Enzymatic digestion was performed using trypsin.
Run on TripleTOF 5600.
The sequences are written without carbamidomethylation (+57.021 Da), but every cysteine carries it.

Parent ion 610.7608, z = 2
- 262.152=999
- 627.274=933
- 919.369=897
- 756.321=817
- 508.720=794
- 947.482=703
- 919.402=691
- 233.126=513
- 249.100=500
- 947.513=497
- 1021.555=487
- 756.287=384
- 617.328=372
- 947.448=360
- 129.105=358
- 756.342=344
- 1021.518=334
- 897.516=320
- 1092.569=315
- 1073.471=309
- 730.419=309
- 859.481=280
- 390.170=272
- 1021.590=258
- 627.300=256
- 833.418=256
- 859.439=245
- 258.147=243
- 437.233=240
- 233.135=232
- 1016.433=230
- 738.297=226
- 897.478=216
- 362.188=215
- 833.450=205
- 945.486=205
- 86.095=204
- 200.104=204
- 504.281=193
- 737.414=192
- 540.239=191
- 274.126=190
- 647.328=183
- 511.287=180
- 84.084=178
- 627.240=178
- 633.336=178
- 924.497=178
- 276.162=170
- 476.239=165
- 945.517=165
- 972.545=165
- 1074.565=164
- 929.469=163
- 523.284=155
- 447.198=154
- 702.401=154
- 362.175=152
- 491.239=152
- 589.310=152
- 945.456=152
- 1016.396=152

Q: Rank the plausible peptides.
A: FGPYESYDSR - 0.99

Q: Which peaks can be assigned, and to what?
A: 262.152 y2; 447.198 b4-H2O; 508.720 y8^2; 540.239 y4; 627.274 y5; 738.297 y6-H2O; 756.321 y6; 919.369 y7; 1016.433 y8; 1073.471 y9

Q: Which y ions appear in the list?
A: y2, y4, y5, y6, y7, y8 and y9.

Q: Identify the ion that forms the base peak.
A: You are looking at y2 at m/z 262.152, which corresponds to the last 2 residues (SR), charge 1+.